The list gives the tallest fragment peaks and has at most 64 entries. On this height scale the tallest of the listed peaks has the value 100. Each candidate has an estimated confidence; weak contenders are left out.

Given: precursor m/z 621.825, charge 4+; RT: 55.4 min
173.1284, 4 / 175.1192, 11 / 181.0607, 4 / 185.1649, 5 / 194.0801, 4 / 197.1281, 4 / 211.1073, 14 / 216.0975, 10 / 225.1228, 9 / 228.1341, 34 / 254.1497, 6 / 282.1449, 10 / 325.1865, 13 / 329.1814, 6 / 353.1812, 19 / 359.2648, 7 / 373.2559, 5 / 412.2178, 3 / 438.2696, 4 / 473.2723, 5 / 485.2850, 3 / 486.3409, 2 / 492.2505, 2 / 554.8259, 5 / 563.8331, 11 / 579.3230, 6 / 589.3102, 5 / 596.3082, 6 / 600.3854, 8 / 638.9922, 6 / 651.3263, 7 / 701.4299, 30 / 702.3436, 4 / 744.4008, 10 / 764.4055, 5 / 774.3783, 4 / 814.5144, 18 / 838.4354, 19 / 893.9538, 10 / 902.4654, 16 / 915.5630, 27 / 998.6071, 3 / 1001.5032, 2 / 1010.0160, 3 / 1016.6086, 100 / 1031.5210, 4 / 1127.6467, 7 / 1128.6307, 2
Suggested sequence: [Gln->pyro-Glu]-QLGAISQQGMSVQLRVPHSEHAK (high)
Formula: C106H174N34O33S; Monoisotopic mass: 2483.2703 Da; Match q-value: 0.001; Source protein: Nuclear receptor corepressor 2 (Ncor2, Q9WU42); Location: 1126-1148; Organism: Mus musculus; Neutral mass: 2483.271 Da
Fragment assignments: y15++ (838.44) | b4 (353.18) | y16++ (902.47) | a4 (325.19) | y13++ (744.40) | b3 (282.14) | y16-NH3++ (893.95) | b2 (225.12) | int. ISQ (329.18) | a3 (254.15) | a2 (197.13) | y18++ (1010.02) | y18-NH3++ (1001.50)

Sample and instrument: Material from Mus musculus was analysed. Digest: trypsin. Instrument: Q Exactive HF-X; fragmentation: HCD.